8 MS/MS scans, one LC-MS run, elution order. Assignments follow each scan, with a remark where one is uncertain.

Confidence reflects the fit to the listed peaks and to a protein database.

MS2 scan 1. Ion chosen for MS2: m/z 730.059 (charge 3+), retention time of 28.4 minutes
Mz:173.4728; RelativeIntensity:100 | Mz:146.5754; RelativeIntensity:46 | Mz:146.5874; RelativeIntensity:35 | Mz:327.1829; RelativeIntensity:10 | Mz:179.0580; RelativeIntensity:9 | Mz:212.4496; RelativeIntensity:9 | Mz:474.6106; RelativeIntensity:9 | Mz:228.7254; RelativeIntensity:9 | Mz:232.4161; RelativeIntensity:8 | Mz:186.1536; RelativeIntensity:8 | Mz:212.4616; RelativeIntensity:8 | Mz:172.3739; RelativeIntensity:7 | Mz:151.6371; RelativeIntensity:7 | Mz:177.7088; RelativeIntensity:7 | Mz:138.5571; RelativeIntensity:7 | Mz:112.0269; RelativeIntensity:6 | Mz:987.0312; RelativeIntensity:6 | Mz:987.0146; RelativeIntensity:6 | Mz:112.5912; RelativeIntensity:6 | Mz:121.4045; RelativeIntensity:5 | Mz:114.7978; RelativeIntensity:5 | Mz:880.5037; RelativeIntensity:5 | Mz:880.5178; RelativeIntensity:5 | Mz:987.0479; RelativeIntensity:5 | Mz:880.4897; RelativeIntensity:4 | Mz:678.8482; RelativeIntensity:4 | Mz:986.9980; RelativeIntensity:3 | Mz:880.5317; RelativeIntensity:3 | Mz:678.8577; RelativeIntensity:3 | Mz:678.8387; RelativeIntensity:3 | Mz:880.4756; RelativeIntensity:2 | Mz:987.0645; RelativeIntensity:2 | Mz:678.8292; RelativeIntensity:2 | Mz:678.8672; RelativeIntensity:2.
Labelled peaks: none
Sequence: not identified

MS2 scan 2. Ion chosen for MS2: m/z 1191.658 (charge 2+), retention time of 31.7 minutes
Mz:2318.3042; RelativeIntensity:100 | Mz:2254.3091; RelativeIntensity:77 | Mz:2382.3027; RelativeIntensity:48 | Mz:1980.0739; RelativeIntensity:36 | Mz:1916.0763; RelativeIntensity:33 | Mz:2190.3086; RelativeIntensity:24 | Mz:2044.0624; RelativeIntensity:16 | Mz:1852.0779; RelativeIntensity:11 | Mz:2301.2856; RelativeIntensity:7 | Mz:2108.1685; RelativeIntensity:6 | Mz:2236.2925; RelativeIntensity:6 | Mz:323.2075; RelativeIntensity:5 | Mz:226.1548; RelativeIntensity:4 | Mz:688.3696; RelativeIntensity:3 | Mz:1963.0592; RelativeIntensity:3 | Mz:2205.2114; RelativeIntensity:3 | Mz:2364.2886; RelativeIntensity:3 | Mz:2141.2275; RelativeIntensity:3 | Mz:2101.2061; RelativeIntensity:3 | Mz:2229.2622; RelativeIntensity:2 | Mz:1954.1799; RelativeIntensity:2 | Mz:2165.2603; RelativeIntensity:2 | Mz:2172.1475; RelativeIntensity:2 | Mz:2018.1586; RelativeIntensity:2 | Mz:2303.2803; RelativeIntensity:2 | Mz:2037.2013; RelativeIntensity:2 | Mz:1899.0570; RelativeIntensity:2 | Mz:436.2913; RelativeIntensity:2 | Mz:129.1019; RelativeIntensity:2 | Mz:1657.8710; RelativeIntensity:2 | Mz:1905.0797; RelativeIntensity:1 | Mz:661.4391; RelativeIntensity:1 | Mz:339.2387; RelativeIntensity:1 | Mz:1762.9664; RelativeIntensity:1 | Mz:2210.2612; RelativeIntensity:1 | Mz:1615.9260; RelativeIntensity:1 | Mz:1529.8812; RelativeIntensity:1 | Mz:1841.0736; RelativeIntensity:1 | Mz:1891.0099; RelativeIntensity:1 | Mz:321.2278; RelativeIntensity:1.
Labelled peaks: none
Sequence: unknown

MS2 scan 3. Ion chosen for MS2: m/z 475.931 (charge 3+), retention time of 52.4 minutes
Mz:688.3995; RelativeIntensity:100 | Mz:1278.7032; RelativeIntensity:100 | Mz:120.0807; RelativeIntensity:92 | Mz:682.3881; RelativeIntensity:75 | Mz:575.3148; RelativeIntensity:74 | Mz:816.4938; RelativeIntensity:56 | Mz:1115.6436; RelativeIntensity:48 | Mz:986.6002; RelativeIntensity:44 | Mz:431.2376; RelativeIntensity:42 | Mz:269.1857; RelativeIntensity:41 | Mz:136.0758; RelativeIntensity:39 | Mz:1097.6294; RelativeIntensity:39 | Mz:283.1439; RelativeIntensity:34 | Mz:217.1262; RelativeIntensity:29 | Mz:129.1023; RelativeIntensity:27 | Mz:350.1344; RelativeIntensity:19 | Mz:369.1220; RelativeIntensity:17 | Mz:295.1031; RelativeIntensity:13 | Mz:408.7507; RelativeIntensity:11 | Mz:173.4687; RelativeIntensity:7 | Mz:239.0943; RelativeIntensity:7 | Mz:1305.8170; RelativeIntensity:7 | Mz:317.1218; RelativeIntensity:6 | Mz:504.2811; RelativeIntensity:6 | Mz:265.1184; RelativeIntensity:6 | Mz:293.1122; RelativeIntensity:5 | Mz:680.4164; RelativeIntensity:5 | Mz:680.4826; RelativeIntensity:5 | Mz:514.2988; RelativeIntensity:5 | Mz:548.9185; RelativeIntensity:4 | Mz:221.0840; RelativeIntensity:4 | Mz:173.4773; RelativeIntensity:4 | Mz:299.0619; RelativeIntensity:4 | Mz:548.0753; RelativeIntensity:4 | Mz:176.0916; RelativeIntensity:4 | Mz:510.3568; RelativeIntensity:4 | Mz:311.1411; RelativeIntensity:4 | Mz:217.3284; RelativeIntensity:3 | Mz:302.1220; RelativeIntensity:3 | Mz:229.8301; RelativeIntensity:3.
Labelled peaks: 120.0807 is imm(F); 136.0758 is imm(Y); 265.1184 is int. YE-CO; 283.1439 is a2; 293.1122 is int. YE; 311.1411 is b2; 350.1344 is int. YEG; 408.7507 is y7 2+; 504.2811 is y4; 575.3148 is y5; 688.3995 is y6; 816.4938 is y7; 986.6002 is y9; 1097.6294 is y10-H2O; 1115.6436 is y10; 1278.7032 is y11
Sequence: FYEGLKIARESL, 0.98
PTMs: none
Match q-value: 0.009
Protein's organism: Homo sapiens

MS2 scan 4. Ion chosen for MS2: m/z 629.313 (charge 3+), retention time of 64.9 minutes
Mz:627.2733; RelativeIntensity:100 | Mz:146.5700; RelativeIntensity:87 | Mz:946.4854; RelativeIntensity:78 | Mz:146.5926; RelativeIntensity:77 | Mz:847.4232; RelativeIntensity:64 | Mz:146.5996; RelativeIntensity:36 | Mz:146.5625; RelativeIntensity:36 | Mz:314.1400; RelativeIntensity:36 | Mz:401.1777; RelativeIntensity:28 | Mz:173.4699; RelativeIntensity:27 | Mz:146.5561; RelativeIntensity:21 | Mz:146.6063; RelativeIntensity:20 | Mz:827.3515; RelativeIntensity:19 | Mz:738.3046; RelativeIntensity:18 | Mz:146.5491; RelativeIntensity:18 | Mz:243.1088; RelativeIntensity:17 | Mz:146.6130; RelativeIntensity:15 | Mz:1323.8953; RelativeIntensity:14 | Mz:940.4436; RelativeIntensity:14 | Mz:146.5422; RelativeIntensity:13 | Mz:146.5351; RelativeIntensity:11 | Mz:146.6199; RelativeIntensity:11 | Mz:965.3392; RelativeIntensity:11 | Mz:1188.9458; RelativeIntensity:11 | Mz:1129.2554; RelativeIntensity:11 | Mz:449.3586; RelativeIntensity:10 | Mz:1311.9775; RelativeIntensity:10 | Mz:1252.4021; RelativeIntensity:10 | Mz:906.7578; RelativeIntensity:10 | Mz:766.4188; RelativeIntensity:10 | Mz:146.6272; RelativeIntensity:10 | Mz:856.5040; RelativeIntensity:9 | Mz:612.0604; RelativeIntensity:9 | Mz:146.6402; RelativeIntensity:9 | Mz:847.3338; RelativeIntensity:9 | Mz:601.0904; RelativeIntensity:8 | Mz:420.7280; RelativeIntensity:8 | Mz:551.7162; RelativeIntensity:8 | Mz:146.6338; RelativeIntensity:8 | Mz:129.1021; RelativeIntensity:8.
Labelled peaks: 243.1088 is y2; 314.1400 is y6 2+; 401.1777 is y4; 627.2733 is y6; 738.3046 is y7-H2O; 827.3515 is y8; 847.4232 is b7; 940.4436 is y9; 946.4854 is b8
Sequence: VKIDFEDVIAEPEGTHS, 0.90
PTMs: none
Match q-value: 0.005
Protein's organism: Homo sapiens

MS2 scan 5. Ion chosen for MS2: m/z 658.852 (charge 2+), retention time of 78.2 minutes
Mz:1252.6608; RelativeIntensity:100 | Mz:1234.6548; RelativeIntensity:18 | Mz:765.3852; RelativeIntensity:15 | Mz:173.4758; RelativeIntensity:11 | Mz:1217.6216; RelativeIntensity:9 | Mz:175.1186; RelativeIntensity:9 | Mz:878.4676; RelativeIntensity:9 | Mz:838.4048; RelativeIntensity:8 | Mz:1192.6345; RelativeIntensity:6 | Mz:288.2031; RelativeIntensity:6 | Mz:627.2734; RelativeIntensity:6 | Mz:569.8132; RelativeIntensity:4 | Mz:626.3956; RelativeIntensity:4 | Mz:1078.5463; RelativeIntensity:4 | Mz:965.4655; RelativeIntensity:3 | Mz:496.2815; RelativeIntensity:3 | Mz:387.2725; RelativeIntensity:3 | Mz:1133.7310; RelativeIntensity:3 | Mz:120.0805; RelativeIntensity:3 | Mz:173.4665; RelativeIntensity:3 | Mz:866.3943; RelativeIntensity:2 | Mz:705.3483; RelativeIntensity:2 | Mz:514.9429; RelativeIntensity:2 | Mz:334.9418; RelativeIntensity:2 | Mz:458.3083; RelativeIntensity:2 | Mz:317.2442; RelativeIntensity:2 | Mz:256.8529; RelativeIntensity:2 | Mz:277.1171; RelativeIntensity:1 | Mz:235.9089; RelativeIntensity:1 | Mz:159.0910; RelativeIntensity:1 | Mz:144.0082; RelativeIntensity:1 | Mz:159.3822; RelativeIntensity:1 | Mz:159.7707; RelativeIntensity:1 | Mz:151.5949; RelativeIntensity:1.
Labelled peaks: none
Sequence: unidentified

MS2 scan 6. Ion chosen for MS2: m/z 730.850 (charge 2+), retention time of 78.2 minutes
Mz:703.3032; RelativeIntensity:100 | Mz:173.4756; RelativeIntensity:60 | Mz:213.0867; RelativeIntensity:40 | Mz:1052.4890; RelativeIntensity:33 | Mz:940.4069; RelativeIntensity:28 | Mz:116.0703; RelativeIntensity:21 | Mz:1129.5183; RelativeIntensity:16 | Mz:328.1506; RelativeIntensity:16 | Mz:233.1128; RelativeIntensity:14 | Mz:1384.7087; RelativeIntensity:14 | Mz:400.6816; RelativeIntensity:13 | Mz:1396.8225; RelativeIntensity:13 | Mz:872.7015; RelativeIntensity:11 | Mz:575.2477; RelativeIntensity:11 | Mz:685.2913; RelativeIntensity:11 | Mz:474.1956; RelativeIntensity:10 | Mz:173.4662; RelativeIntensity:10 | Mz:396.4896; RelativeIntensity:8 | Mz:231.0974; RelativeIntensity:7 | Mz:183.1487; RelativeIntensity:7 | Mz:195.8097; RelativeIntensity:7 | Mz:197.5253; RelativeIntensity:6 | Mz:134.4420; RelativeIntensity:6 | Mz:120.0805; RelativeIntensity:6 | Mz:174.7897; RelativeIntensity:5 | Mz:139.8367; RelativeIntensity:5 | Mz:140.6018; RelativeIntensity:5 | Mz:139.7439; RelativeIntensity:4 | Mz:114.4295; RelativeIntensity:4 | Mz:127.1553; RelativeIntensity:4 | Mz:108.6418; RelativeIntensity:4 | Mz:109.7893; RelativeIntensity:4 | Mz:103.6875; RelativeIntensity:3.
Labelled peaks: 120.0805 is imm(F); 233.1128 is y2; 474.1956 is b4; 575.2477 is b5; 685.2913 is b6-H2O; 703.3032 is b6; 1129.5183 is b10
Sequence: NPDFTQPISEVVD, 0.90
PTMs: none
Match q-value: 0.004
Protein's organism: Homo sapiens

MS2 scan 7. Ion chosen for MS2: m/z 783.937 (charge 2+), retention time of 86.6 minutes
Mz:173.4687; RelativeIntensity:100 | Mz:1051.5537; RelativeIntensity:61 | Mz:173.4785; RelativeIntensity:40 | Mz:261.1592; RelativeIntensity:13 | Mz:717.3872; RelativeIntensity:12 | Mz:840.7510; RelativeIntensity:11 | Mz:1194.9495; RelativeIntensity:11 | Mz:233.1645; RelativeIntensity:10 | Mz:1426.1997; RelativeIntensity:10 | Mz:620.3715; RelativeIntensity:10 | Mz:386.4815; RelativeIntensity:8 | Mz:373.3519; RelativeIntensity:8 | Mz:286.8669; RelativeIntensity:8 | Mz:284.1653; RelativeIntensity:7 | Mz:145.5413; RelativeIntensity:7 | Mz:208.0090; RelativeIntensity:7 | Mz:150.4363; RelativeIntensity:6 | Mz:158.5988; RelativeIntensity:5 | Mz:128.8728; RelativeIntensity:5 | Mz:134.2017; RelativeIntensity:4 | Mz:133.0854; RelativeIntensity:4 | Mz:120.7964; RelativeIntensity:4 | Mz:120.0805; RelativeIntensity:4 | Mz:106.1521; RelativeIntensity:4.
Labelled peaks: none
Sequence: no confident match

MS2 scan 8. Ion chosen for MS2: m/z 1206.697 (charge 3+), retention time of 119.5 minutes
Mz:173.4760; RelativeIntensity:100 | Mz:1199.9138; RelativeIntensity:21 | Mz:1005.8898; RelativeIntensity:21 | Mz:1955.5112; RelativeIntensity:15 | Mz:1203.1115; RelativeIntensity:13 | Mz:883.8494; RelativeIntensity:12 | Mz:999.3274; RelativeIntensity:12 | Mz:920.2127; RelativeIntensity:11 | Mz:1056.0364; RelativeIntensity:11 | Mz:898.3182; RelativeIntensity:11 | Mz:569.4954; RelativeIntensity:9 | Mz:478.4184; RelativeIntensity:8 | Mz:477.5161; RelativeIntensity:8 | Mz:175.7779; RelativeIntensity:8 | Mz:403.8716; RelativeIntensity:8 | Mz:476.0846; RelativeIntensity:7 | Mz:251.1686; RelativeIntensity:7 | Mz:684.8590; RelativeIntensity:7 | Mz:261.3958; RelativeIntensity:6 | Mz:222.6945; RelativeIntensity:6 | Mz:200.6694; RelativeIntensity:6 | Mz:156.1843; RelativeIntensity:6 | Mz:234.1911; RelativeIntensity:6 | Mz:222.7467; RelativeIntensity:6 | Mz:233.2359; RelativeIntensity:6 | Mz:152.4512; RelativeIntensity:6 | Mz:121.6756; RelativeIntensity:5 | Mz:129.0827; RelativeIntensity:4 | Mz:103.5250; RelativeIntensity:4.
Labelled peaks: none
Sequence: unidentified

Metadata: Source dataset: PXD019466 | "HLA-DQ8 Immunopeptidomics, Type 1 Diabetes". The sample was taken from Homo sapiens. Sample conditions: material: B lymphoblastoid cells (EBV-transformed), HLA-DQ8 immunopurified peptides; extract: anti-HLA-DQ immunoaffinity, acid elution. These are peptides measured without any protease digest. Instrument | Orbitrap Fusion.